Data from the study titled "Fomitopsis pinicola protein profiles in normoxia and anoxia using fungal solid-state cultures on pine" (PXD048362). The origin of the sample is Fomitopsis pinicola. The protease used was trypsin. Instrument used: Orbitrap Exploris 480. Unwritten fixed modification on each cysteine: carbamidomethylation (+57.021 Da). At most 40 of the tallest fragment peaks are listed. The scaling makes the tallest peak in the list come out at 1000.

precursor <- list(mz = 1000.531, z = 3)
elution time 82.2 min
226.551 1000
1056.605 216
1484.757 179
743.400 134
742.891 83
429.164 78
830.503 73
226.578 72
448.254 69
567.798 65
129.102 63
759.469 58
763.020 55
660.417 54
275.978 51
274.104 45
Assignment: MIKPVNYIVITDGAPTDDPEAVIVTTAR, probability 0.60
Interpreted peaks: int. TDG (274.104) | int. PTDD (429.164) | y(4) (448.254) | y(6) (660.417) | y(14)^2 (742.891) | y(14)^2+i (743.400) | y(7) (759.469) | y(8) (830.503) | y(10) (1056.605) | y(14) (1484.757)